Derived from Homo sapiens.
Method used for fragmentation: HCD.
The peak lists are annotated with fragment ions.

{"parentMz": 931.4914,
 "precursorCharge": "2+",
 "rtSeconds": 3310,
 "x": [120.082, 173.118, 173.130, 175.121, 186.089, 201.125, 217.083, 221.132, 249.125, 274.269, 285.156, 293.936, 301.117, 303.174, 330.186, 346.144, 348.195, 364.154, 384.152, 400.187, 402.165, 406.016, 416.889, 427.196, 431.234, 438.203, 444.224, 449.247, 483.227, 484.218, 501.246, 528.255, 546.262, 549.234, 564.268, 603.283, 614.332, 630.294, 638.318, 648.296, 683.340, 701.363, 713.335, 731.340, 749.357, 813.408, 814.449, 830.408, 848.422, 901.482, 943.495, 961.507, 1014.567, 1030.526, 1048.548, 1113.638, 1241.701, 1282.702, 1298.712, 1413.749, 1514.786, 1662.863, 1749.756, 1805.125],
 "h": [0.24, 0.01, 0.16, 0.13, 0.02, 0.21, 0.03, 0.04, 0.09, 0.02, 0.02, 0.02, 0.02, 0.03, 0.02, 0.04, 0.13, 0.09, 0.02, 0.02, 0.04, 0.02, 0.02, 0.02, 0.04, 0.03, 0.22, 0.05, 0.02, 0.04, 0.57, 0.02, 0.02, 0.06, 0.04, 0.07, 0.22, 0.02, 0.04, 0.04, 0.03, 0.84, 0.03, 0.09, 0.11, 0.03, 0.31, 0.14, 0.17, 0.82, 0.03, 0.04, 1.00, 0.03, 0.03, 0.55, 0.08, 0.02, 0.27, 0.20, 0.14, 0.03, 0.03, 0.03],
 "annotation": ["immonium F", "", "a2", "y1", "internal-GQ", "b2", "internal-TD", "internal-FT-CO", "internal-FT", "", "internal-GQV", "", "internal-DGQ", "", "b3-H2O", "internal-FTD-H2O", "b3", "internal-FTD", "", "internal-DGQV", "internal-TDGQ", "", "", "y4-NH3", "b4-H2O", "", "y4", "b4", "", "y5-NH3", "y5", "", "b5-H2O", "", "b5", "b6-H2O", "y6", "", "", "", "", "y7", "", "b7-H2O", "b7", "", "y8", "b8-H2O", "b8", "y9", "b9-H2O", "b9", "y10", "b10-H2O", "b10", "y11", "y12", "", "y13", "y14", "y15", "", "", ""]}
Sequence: SLFTDGQVLSISLGPGDR [99%]
Modified residues: none; Protein match: SLAM family member 8 (SLAMF8, Q9P0V8)